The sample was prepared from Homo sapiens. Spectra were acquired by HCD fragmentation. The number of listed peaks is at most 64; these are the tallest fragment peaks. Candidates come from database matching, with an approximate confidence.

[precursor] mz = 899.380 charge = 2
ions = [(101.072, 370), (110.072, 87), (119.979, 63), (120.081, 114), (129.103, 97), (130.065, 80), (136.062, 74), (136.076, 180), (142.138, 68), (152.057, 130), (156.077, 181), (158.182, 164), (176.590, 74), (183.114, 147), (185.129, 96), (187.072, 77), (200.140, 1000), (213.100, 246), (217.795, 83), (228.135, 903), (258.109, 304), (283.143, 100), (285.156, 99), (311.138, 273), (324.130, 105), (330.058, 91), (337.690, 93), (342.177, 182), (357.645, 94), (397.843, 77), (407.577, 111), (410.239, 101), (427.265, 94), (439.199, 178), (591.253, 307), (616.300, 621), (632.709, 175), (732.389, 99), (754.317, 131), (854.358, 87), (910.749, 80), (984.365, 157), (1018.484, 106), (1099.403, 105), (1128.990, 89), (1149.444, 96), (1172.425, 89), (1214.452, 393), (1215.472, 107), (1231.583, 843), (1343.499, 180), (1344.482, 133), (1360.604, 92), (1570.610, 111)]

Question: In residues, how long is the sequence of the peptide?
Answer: It has 16 residues.

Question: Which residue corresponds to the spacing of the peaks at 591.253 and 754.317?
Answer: The peaks are 163.064 apart, matching tyrosine (Y) with residue mass 163.063.

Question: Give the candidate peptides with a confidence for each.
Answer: NLGGLETEDDYSYQGH [firm, 99%]

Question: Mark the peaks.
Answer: 101.07 [imm(Q)]; 110.07 [imm(H)]; 136.08 [imm(Y)]; 156.08 [y1]; 200.14 [a2]; 213.10 [y2]; 228.14 [b2]; 285.16 [b3]; 324.13 [y3-NH3]; 342.18 [b4]; 591.25 [y5]; 754.32 [y6]; 984.37 [y8]; 1214.45 [y10]; 1343.50 [y11]; 1570.61 [y14]